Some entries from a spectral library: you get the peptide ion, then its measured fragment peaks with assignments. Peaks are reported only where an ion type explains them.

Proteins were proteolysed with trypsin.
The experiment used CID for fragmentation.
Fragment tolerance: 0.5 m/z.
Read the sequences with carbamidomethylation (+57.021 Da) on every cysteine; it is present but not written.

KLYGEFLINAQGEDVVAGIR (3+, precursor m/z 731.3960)
mz:345.17 int:60.4 <y3> | mz:416.15 int:65.0 <y4> | mz:513.36 int:16.6 <y10-H2O++> | mz:515.24 int:70.5 <y5> | mz:516.28 int:28.8 <y5 isotope> | mz:522.42 int:21.3 <y10++>
mz:557.64 int:18.4 <y11++> | mz:575.46 int:53.4 <b10++> | mz:614.46 int:48.9 <y6> | mz:639.57 int:48.9 <b11++> | mz:667.96 int:24.8 <b12++> | mz:789.99 int:21.5 <b14++>
mz:839.85 int:34.7 <b15++> | mz:851.36 int:21.9 <b7> | mz:858.37 int:17.6 <y8> | mz:888.96 int:53.0 <b16++> | mz:915.48 int:85.4 <y9> | mz:916.53 int:37.5 <y9 isotope>
mz:924.53 int:100.0 <b17++> | mz:1009.71 int:84.1 <b19++>
Assignment confidence: confident, 99%

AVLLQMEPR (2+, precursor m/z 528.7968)
mz:171.08 int:11.6 <b2> | mz:272.13 int:68.4 <y2> | mz:284.18 int:36.3 <b3> | mz:397.16 int:32.6 <b4> | mz:398.06 int:9.1 <b4 isotope> | mz:401.23 int:36.3 <y3>
mz:443.58 int:55.7 <y7++> | mz:519.59 int:100.0 <prec-H2O++> | mz:660.24 int:52.3 <y5> | mz:661.26 int:20.0 <y5 isotope> | mz:773.35 int:30.2 <y6> | mz:774.34 int:12.5 <y6 isotope>
mz:785.27 int:36.5 <b7> | mz:786.21 int:15.6 <b7 isotope> | mz:886.39 int:21.0 <y7> | mz:887.38 int:14.4 <y7 isotope>
Assignment confidence: probable, 95%

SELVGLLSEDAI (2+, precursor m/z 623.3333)
mz:330.14 int:14.1 <b3> | mz:429.15 int:21.8 <b4> | mz:534.11 int:54.0 <y5> | mz:535.17 int:17.8 <y5 isotope> | mz:581.27 int:9.0 <b6-H2O> | mz:599.22 int:100.0 <b6>
mz:600.22 int:34.6 <b6 isotope> | mz:614.50 int:53.8 <prec-H2O++> | mz:647.22 int:83.4 <y6> | mz:648.14 int:32.3 <y6 isotope> | mz:712.29 int:45.3 <b7> | mz:760.36 int:11.7 <y7>
mz:799.33 int:14.8 <b8> | mz:800.28 int:9.2 <b8 isotope> | mz:817.29 int:42.5 <y8> | mz:818.36 int:17.9 <y8 isotope> | mz:916.35 int:7.6 <y9>
Assignment confidence: confident, 99%